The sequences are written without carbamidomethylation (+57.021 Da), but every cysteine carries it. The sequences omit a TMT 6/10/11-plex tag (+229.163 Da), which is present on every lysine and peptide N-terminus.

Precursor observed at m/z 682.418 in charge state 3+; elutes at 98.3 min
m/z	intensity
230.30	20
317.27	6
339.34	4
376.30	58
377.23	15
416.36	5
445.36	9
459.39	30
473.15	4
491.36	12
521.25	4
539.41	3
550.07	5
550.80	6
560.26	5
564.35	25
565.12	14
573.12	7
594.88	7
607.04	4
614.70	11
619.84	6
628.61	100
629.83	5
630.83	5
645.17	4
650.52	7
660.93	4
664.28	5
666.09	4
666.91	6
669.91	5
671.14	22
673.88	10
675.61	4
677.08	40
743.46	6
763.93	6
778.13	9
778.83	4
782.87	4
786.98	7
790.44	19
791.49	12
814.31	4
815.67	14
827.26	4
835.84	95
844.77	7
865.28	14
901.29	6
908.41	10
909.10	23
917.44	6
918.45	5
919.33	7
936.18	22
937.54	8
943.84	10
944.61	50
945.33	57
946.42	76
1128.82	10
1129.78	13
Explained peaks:
376.30 y1
491.36 y2
339.34 y3(2+)
790.44 y4
1128.82 y7
743.46 y8(2+)
786.98 y9(2+)
815.67 y10(2+)
865.28 y11(2+)
317.27 b1
416.36 b2
560.26 b4
917.44 b5
459.39 b5(2+)
564.35 b7(2+)
628.61 b8(2+)
835.84 b11(2+)
445.36 a3
778.13 b10(2+) or y9-H2O(2+)
377.23 y1 13C
Possible peptides:
#1 SVGSKPLQIWDK (99%)
Chemical formula: C86[13C]12H160N19[15N]3O24
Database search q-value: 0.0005
From protein: Cilia- and flagella-associated protein 20 (PAPYR_8917, A0ABQ8U9N9)
Neutral mass: 2044.232 Da
Termini: one end was not made by the enzyme
Order taken from the database: P6-L7

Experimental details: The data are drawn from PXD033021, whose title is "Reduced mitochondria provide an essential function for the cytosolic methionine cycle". Sample: Paratrimastix pyriformis. Sample details: material: cells; tmt channels: differential centrifugation subcellular fractions (LOPIT). Digestion enzyme: trypsin. Acquired on Orbitrap Fusion with CID. Fragment tolerance: 0.5 m/z.